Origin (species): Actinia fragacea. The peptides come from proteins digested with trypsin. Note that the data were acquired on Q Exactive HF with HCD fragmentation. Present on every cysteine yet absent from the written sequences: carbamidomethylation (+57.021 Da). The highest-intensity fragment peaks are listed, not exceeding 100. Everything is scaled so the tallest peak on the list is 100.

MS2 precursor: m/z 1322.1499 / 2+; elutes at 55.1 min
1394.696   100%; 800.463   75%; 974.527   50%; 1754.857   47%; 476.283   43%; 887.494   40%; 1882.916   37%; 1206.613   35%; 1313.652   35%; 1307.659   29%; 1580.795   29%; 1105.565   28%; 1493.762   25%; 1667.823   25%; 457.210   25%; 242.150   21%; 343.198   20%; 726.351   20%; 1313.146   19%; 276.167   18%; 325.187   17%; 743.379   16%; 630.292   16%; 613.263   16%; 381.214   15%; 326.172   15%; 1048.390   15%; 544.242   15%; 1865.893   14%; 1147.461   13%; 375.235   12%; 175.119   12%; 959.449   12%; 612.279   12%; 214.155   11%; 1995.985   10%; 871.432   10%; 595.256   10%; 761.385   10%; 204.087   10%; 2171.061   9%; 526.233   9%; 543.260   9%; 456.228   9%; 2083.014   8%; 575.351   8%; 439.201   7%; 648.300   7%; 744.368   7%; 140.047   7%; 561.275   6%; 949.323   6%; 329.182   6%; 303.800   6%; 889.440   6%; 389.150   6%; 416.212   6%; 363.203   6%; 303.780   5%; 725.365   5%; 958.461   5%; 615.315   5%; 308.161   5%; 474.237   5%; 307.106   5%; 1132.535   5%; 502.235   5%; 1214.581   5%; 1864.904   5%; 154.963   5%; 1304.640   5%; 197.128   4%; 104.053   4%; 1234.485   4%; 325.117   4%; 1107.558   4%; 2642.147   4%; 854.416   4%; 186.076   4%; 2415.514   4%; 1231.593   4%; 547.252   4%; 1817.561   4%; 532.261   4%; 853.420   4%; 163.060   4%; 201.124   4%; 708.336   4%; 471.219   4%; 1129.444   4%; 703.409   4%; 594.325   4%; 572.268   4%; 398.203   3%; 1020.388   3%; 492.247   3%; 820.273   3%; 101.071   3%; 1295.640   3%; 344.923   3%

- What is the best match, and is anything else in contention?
  QLTMSSIQSSSVSTTMSSPQVTVTR
Probability: 99%
Next best: none found

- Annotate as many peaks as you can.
  a1 (101.071), imm(M) (104.053), y1 (175.119), internal-SI (201.124), a2 (214.155), b2 (242.150), y2 (276.167), b3-H2O (325.187), b3-NH3 (326.172), internal-SIQ (329.182), b3 (343.198), y3 (375.235), internal-SSIQ (416.212), b4-H2O (456.228), b4-NH3 (457.210), b4 (474.237), y4 (476.283), b5-H2O (543.260), b5-NH3 (544.242), b5 (561.275), y5 (575.351), b6-H2O (630.292), b6 (648.300), y6 (703.409), b7-H2O (743.379), b7-NH3 (744.368), b7 (761.385), y7 (800.463), b8-H2O (871.432), y8 (887.494), b8 (889.440), b9-H2O (958.461), b9-NH3 (959.449), y9 (974.527), y10 (1105.565), b11-H2O (1132.535), y11 (1206.613), b12-H2O (1231.593), y12 (1307.659), precursor-H2O²⁺ (1313.146), precursor-H2O²⁺+i (1313.652), y13 (1394.696), y14 (1493.762), y15 (1580.795), y16 (1667.823), y17 (1754.857), y18-H2O (1864.904), y18-NH3 (1865.893), y18 (1882.916), y19 (1995.985), y20 (2083.014)